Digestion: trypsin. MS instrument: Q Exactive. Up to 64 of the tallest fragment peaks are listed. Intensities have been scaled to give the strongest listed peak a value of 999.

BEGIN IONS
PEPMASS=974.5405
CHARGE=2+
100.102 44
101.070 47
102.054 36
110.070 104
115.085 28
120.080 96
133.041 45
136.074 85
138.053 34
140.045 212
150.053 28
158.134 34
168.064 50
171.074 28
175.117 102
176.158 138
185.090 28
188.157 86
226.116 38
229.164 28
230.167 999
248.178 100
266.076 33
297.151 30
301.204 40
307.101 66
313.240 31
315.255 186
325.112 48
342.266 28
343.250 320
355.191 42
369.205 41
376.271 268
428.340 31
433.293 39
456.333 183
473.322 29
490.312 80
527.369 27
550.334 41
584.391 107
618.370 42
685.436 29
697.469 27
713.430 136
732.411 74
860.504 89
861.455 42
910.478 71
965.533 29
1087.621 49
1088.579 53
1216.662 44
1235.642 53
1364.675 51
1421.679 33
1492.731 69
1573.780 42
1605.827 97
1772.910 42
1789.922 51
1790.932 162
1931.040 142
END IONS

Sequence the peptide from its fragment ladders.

With m/z 974.5405 and charge 2+, the precursor has a neutral mass of 1947.066 Da.

Starting from water plus a proton (19.018), the y series reads from the C-terminus:
y1 376.271: +357.253 = K(+229.16)
y2 490.312: +114.041 = N
y3 618.370: +128.058 = Q
y4 732.411: +114.041 = N
y5 861.455: +129.044 = E
y7 1088.579: +227.124 = perhaps A + R, or L/I + N, or Q + V (order unknown)
y8 1235.642: +147.063 = F
y9 1364.675: +129.033 = E
y10 1492.731: +128.056 = Q
y11 1605.827: +113.096 = L/I
How far from the last y ion to MH+? 342.25 = L/I with the terminal +229.16

We read the b series from the N-terminus, starting from a proton (1.007):
b1 343.250: +342.243 = L/I with the terminal +229.16
b2 456.333: +113.083 = L/I
b3 584.391: +128.058 = Q
b4 713.430: +129.039 = E
b5 860.504: +147.074 = F
b7 1087.621: +227.117 = perhaps L/I + N, or Q + V (order unknown)
b8 1216.662: +129.041 = E

Putting the steps together: [+229.1629]-LLQEF[gap 227.117]ENQNK[+229.1629]. This is not a full sequence. Read L as L or I.

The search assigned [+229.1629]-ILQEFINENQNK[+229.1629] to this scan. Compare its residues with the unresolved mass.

IN accounts for the 227.117 gap (calc. 227.127).
Its calculated mass is 1947.083 Da, and the precursor gives 1947.066.

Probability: 0.99
Peak assignments: 101.070: immonium Q | 102.054: immonium E | 120.080: immonium F | 230.167: whole tag | 315.255: a1 | 343.250: b1 | 376.271: y1 | 428.340: a2 | 456.333: b2 | 490.312: y2 | 584.391: b3 | 618.370: y3 | 685.436: a4 | 713.430: b4 | 732.411: y4 | 860.504: b5 | 861.455: y5 | 965.533: precursor-H2O++ | 1087.621: b7 | 1088.579: y7 | 1216.662: b8 | 1235.642: y8 | 1364.675: y9 | 1492.731: y10 | 1605.827: y11